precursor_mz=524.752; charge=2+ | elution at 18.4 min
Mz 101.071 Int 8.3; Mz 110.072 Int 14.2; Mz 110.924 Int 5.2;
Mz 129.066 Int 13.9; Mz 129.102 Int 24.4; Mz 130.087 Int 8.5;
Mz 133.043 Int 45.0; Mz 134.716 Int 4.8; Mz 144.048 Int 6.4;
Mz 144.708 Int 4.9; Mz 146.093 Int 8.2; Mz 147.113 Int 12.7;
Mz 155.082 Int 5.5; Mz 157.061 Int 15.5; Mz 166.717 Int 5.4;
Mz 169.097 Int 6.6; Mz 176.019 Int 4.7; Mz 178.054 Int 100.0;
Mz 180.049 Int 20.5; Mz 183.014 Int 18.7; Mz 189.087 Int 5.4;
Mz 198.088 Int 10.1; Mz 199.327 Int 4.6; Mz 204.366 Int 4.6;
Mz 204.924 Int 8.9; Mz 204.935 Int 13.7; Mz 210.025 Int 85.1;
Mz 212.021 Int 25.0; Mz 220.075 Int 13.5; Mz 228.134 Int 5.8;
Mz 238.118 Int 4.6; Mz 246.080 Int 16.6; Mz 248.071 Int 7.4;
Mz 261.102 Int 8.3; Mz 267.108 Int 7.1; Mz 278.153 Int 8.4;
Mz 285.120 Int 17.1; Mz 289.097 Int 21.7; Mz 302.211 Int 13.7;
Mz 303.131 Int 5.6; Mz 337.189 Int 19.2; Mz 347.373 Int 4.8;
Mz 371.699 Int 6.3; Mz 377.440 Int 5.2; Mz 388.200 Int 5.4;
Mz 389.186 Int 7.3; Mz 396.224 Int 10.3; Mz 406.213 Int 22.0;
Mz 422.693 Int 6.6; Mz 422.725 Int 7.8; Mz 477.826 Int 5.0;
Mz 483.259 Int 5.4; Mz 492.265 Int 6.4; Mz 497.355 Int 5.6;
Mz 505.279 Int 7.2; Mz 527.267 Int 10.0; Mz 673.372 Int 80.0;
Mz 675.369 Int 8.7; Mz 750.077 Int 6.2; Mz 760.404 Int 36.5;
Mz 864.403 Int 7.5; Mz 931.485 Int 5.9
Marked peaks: a2 at 101.07 | b2 at 129.07 | y1-H2O at 129.10 | y1-NH3 at 130.09 | Imm-C(cam) at 133.04 | y1 at 147.11 | a3 at 261.10 | y2 at 278.15 | b3 at 289.10 | y6^2+ at 337.19 | y7-H2O^2+ at 371.70 | y3-H2O at 388.20 | y3-NH3 at 389.19 | int PAVQ at 396.22 | y3 at 406.21 | y4 at 505.28 | int PAVQM at 527.27 | y6 at 673.37 | y7 at 760.40
Peptide matches:
1. AGC[Carbamidomethyl]SPAVQMK, almost certain
Mods: carbamidomethylation on C3
Formula: C42H73N13O14S2
Theoretical neutral mass: 1047.4841 Da
Share of listed intensity explained: 40%
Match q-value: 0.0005
Organism: Homo sapiens
Precursor neutral mass: 1047.489 Da

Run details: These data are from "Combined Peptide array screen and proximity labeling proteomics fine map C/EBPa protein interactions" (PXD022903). Taxonomy: Homo sapiens. Experimental condition: strain: NB4; material: cells; extract: neutravidin pulldown of biotinylated proteins; method: BioID, label-free DDA, Q Exactive HF-X. Proteolysis: trypsin. Fragmentation technique: HCD.